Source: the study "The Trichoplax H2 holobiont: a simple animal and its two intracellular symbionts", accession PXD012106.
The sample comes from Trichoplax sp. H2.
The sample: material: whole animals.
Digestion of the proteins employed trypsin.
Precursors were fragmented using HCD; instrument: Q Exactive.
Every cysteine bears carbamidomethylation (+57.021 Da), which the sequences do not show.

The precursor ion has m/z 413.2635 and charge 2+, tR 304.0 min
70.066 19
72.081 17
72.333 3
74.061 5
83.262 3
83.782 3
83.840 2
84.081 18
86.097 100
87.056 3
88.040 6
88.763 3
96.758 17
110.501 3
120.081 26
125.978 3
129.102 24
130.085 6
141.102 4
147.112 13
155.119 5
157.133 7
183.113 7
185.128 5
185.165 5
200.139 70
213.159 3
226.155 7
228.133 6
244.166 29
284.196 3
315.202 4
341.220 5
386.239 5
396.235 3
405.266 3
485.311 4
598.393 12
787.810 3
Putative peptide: NILVAAPK
Assignment confidence: 99%
Chemical formula: C38H68N10O10 | Mass error: +0.6 ppm | Explained intensity: 76% | Bonds covered: 6 of 7 | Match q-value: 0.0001
Peak identities:
immonium L/I: 86.097
a2: 200.139
y2: 244.166
y1-H2O: 129.102
immonium P: 70.066
immonium K-NH3: 84.081
immonium V: 72.081
y1: 147.112
y6: 598.393
y2-H2O: 226.155
y1-NH3: 130.085
b2: 228.133
b3: 341.220
int. LV-CO: 185.165
y4: 386.239
y5: 485.311
y3: 315.202
a1: 87.056
int. LV: 213.159
int. LVA: 284.196